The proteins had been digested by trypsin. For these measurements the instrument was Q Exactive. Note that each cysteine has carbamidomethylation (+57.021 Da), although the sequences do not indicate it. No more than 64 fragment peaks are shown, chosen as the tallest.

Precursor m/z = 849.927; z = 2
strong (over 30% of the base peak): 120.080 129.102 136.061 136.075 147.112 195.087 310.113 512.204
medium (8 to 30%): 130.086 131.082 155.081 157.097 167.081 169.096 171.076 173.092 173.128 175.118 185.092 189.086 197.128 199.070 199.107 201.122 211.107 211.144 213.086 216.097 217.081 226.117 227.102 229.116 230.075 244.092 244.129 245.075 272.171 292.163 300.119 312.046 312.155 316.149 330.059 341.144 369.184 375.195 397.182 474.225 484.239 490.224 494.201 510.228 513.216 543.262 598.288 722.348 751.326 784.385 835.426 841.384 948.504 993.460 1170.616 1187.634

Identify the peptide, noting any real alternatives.
TTGHDPIILNFDKNN
How sure: very strong

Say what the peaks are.
m/z 512.204: b5
m/z 310.113: internal GHD
m/z 120.080: F immonium
m/z 722.348: b7
m/z 185.092: b2-18
m/z 375.195: y3
m/z 1187.634: y10
m/z 835.426: b8
m/z 948.504: b9
m/z 1170.616: y10-17
m/z 751.326: y6
m/z 397.182: b4
m/z 490.224: y4
m/z 494.201: b5-18
m/z 369.184: a4
m/z 230.075: y2-17

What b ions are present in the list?
b4, b5, b7, b8 and b9.